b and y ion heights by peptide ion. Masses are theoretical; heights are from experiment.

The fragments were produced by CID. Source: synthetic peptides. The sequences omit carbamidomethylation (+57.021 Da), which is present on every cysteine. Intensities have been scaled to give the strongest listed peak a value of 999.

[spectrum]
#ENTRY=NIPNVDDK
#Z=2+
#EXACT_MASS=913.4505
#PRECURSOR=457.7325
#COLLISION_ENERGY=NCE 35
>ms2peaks
800.415 <3> <y7+>
768.352 <8> <b7+>
687.331 <999> <y6+>
653.325 <6> <b6+>
590.278 <5> <y5+>
538.298 <6> <b5+>
476.235 <11> <y4+>
439.230 <172> <b4+>
377.167 <9> <y3+>
344.169 <38> <y6++>
325.187 <5> <b3+>
262.140 <11> <y2+>
228.134 <273> <b2+>
147.113 <5> <y1+>

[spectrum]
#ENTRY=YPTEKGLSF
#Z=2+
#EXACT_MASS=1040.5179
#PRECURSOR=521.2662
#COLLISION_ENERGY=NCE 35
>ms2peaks
878.462 <115> <y8+>
876.446 <100> <b8+>
789.414 <137> <b7+>
781.409 <417> <y7+>
680.361 <76> <y6+>
676.330 <38> <b6+>
619.309 <28> <b5+>
551.319 <61> <y5+>
491.214 <33> <b4+>
439.735 <999> <y8++>
438.727 <64> <b8++>
423.224 <8> <y4+>
395.211 <6> <b7++>
391.208 <65> <y7++>
366.202 <10> <y3+>
362.171 <21> <b3+>
310.158 <2> <b5++>
276.163 <2> <y5++>
261.123 <206> <b2+>
253.118 <123> <y2+>
166.086 <75> <y1+>

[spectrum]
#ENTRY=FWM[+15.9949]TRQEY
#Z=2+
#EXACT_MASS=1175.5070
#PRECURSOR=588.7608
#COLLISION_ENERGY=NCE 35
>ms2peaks
1029.446 <27> <y7+>
995.440 <164> <b7+>
866.398 <199> <b6+>
843.367 <795> <y6+>
738.339 <204> <b5+>
696.331 <410> <y5+>
595.283 <99> <y4+>
582.238 <18> <b4+>
515.227 <220> <y7++>
498.224 <999> <b7++>
481.190 <187> <b3+>
439.182 <56> <y3+>
433.703 <63> <b6++>
422.187 <42> <y6++>
369.673 <11> <b5++>
348.669 <2> <y5++>
334.155 <407> <b2+>
311.124 <36> <y2+>
298.145 <2> <y4++>
182.081 <65> <y1+>

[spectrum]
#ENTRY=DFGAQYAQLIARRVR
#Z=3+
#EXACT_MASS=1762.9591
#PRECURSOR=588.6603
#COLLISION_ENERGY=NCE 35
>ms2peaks
1444.849 <1> <y12+>
1334.685 <1> <b12+>
1178.584 <1> <b11+>
1107.547 <1> <b10+>
1011.653 <1> <y8+>
994.463 <2> <b9+>
883.595 <1> <y7+>
881.379 <1> <b8+>
795.431 <28> <b14++>
770.511 <1> <y6+>
751.439 <999> <y13++>
745.897 <6> <b13++>
722.928 <159> <y12++>
687.410 <419> <y11++>
682.283 <16> <b6+>
667.846 <1> <b12++>
657.427 <7> <y5+>
623.381 <331> <y10++>
541.849 <163> <y9++>
519.220 <24> <b5+>
506.330 <55> <y8++>
442.301 <15> <y7++>
430.288 <3> <y3+>
391.161 <64> <b4+>
385.759 <17> <y6++>
329.217 <11> <y5++>
320.124 <128> <b3+>
293.698 <3> <y4++>
274.187 <3> <y2+>
263.103 <96> <b2+>
175.119 <15> <y1+>

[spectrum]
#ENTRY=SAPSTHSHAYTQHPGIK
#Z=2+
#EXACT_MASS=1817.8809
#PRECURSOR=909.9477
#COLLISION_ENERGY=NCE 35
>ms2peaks
1672.783 <2> <b16+>
1660.819 <2> <y15+>
1563.766 <14> <y14+>
1502.677 <5> <b14+>
1476.734 <13> <y13+>
1405.624 <398> <b13+>
1375.687 <59> <y12+>
1268.565 <104> <b12+>
1238.628 <221> <y11+>
1151.596 <187> <y10+>
1140.507 <16> <b11+>
1039.459 <115> <b10+>
1014.537 <146> <y9+>
943.500 <147> <y8+>
876.396 <127> <b9+>
866.432 <18> <y16++>
836.895 <327> <b16++>
830.913 <999> <y15++>
805.359 <85> <b8+>
782.387 <11> <y14++>
780.436 <230> <y7+>
780.353 <230> <b15++>
751.842 <13> <b14++>
738.871 <44> <y13++>
703.316 <46> <b13++>
688.347 <67> <y12++>
679.389 <39> <y6+>
668.300 <70> <b7+>
634.786 <22> <b12++>
581.268 <66> <b6+>
576.301 <11> <y10++>
570.757 <2> <b11++>
551.330 <70> <y5+>
520.233 <1> <b10++>
414.271 <330> <y4+>
343.161 <2> <b4+>
317.218 <20> <y3+>
260.197 <4> <y2+>